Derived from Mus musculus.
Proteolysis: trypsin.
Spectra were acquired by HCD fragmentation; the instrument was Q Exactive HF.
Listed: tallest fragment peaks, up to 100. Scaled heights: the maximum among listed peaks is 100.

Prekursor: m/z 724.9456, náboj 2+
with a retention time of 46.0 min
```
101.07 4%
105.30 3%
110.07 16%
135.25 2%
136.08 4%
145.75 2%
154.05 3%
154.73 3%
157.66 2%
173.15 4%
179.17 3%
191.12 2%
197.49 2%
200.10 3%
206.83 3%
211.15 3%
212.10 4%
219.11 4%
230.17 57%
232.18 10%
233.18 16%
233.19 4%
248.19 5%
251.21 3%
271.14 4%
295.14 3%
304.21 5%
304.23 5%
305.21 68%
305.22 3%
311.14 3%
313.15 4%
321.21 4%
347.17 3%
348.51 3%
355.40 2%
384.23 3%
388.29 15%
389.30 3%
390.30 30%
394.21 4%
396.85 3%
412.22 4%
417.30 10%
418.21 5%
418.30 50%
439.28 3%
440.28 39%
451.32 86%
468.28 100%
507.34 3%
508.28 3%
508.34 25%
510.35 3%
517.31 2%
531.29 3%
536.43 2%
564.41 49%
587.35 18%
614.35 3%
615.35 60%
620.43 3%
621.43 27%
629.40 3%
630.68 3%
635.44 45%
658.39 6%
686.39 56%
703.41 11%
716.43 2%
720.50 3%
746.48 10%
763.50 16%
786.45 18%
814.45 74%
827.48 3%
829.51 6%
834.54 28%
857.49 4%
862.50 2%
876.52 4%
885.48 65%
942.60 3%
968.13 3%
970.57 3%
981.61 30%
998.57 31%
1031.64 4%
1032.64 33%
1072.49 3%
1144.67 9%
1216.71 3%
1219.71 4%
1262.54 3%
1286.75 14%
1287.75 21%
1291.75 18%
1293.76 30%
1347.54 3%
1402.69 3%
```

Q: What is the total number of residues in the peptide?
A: It has 7 residues.

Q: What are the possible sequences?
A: (tmtpro)-YFAQALK(tmtpro) - 99%

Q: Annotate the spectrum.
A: Imm-Q at 101.07 | Imm-Y at 136.08 | internal FA-28 at 191.12 | internal AQ at 200.10 | internal FA at 219.11 | internal AQA at 271.14 | intact tag at 305.21 | internal FAQ at 347.17 | internal AQAL at 384.23 | internal FAQA at 418.21 | a1 at 440.28 | y1 at 451.32 | b1 at 468.28 | y2 at 564.41 | a2 at 587.35 | b2 at 615.35 | y3 at 635.44 | a3 at 658.39 | b3 at 686.39 | precursor-17(2+) at 716.43 | y4-17 at 746.48 | y4 at 763.50 | a4 at 786.45 | b4 at 814.45 | y5 at 834.54 | a5 at 857.49 | b5 at 885.48 | a6 at 970.57 | y6 at 981.61 | b6 at 998.57
Probable second peptide in the scan: (tmtpro)-LPNTVLGK(tmtpro) (2+, m/z 725.47): y2 at 508.34 | y3 at 621.43 | b3 at 629.40 | y4 at 720.50 | b5 at 829.51 | b6 at 942.60 | y7 at 1032.64